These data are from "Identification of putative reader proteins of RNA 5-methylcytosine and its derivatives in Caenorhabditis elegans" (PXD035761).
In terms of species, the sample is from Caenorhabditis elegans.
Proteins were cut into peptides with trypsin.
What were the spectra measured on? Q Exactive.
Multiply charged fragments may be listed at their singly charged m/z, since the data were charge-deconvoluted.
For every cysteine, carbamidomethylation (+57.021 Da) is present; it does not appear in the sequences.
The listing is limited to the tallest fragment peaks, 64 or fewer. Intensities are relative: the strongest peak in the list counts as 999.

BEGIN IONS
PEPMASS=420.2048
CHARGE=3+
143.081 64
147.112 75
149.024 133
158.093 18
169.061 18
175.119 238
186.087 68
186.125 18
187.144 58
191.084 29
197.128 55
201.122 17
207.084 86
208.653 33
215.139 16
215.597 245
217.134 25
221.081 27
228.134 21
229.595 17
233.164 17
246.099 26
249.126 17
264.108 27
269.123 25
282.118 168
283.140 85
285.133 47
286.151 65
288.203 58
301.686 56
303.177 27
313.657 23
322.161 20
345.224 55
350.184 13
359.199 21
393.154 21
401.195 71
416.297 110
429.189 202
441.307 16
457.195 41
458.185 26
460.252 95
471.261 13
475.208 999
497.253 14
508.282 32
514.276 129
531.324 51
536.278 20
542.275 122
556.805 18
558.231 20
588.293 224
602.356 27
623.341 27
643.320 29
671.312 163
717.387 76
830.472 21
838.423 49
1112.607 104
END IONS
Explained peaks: no ion series assigned
What it could be: no peptide assigned
Neutral mass: 1257.593 Da